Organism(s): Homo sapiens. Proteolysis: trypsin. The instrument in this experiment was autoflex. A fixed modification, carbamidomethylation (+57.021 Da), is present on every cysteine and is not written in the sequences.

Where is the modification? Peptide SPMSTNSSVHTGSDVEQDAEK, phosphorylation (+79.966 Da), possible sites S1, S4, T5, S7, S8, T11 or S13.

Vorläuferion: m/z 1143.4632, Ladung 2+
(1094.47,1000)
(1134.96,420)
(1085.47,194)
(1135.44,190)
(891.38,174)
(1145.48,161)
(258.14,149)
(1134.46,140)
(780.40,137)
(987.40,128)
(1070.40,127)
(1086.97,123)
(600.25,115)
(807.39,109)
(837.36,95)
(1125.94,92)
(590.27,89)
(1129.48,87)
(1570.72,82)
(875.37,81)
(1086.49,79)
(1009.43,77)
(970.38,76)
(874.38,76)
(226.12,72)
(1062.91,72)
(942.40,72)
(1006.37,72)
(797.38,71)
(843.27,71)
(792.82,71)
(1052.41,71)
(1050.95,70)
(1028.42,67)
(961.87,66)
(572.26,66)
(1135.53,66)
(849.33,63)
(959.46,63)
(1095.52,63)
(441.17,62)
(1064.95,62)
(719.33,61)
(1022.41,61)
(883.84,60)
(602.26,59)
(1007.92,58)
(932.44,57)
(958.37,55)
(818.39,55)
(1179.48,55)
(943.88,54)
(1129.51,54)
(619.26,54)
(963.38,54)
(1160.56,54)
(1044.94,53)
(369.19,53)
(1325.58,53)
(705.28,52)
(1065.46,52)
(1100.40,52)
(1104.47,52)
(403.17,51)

Site assignment: S13 (SPMSTNSSVHTGS(+79.97)DVEQDAEK). The site that agrees with y9 at 1100.40 and b11 at 1129.48 is S13 and not T11. The site that agrees with b9 at 891.38, y9 at 1100.40 and b11 at 1129.48 is S13 and not S8. The site that agrees with b7 at 705.28, b9 at 891.38 and b11 at 1129.48 is S13 and not S7.

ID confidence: 90%
Could also be: SPMSTNSSVHT(+79.97)GSDVEQDAEK 5%
Labelled peaks, taking the likeliest candidate:
mz,ion
258.14,y2-H2O
403.17,b4
572.26,y5-H2O
590.27,y5
600.25,b6-H2O
705.28,b7
719.33,y6
818.39,y7
891.38,b9
942.40,y17 2+
961.87,b18-NH3 2+
970.38,b18 2+
1050.95,y20-H3PO4 2+
1070.40,b20 2+
1094.47,precursor-H3PO4 2+
1100.40,y9
1129.48,b11
1134.46,precursor-H2O 2+
1134.96,precursor-NH3 2+
1570.72,y15-H3PO4